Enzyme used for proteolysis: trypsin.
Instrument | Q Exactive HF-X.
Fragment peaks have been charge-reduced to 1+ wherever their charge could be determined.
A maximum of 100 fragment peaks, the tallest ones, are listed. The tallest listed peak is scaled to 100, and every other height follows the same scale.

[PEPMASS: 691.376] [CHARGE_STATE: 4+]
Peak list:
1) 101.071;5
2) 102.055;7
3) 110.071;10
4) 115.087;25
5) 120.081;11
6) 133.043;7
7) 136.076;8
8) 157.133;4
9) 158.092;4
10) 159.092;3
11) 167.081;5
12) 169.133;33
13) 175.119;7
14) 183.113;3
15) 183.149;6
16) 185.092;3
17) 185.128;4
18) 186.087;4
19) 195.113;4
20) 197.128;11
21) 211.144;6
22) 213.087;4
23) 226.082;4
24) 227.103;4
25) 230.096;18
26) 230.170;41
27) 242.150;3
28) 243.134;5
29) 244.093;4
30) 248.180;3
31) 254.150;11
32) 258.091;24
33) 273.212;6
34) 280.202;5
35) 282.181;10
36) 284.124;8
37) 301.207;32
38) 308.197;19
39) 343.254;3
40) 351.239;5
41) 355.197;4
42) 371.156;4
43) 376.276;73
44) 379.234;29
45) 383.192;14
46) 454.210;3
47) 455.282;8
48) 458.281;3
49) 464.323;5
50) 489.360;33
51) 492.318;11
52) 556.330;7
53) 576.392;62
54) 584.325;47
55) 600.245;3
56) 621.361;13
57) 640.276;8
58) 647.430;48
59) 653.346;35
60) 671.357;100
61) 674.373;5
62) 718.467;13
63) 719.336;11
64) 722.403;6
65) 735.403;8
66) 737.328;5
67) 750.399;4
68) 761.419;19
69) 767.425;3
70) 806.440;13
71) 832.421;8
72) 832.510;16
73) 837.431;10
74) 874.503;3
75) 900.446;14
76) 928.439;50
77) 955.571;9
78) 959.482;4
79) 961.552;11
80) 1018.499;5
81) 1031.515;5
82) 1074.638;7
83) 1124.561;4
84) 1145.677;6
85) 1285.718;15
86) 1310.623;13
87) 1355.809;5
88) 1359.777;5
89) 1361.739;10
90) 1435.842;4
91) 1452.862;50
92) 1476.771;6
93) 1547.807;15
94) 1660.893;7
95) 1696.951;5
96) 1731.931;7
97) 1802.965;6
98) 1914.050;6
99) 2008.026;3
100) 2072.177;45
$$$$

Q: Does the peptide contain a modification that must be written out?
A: Yes; a TMT 6/10/11-plex tag on the N-terminus, carbamidomethylation on C7 and a TMT 6/10/11-plex tag on K23.

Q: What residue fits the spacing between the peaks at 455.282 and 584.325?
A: A residue mass of 129.043, that of glutamate (E), matches the observed gap of 129.043.

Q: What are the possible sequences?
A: (tmt)-APGESPC(cam)PVGEPPLALENAASLK(tmt), probability 0.99

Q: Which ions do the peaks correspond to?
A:
m/z 671.357: b5
m/z 376.276: y1
m/z 576.392: y3
m/z 928.439: b7
m/z 1452.862: y12
m/z 647.430: y4
m/z 584.325: b4
m/z 230.170: whole tag
m/z 653.346: b5-18
m/z 169.133: int(PV-28)
m/z 489.360: y2
m/z 301.207: b1
m/z 379.234: int(PPLA)
m/z 258.091: int(PC(cam))
m/z 308.197: int(PPL)
m/z 230.096: int(PC(cam)-28)
m/z 832.510: y6
m/z 900.446: a7
m/z 383.192: int(PVGE)
m/z 1310.623: b11
m/z 718.467: y5
m/z 621.361: int(PPLALE)
m/z 961.552: y7
m/z 492.318: int(PPLAL)
m/z 254.150: int(PVG)
m/z 197.128: int(PV)
m/z 282.181: int(PLA)
m/z 455.282: b3
m/z 284.124: int(PGE)
m/z 640.276: int(PC(cam)PVGE)
m/z 1074.638: y8
m/z 133.043: imm. C(cam)
m/z 556.330: a4
m/z 102.055: imm. E
m/z 273.212: a1
m/z 183.149: int(PL-28)
m/z 211.144: int(PL)
m/z 1145.677: y9
m/z 243.134: int(LE)
m/z 1355.809: y11
m/z 167.081: int(SP-18)
m/z 226.082: int(EN-18)
m/z 186.087: int(NA)
m/z 1124.561: b9
m/z 157.133: int(LA-28)
m/z 1435.842: y12-17
m/z 371.156: int(PGES)
m/z 244.093: int(EN)
m/z 195.113: int(PP)
m/z 158.092: int(NA-28)
m/z 750.399: b6-18
m/z 185.128: int(LA)
m/z 227.103: int(EP)
m/z 454.210: int(PC(cam)PV)
m/z 185.092: int(SP)